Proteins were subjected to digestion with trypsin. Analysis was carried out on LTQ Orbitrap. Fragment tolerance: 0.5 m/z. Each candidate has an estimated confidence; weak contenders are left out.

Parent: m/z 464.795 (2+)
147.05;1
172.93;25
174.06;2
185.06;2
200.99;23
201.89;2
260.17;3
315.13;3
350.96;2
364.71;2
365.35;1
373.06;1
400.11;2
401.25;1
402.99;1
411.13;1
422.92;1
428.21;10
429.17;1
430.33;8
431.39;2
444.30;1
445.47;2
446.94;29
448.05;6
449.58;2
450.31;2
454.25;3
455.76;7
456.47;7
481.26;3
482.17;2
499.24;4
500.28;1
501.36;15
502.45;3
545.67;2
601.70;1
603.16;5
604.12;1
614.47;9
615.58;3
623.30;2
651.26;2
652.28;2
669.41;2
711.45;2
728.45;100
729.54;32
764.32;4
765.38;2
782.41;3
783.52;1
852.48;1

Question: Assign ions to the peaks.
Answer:
a2+ 172.93
b2+ 200.99
y2+ 260.17
b3+ 315.13
y7++ 364.71
b4+ 428.21
b4+ M+1 429.17
y4+ 430.33
y4+ M+1 431.39
precursor-H2O++ 455.76
b5-H2O+ 481.26
b5+ 499.24
b5+ M+1 500.28
y5+ 501.36
y5+ M+1 502.45
y6+ 614.47
y6+ M+1 615.58
y7+ 728.45
y7+ M+1 729.54
b8-H2O+ 764.32
b8+ 782.41
b8+ M+1 783.52

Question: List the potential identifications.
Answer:
#1 SINLAGLLK	firm

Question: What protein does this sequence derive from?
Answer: Citrate synthase (LEL_09272, A0A168D0X9, Akanthomyces lecanii), residues 459 to 467.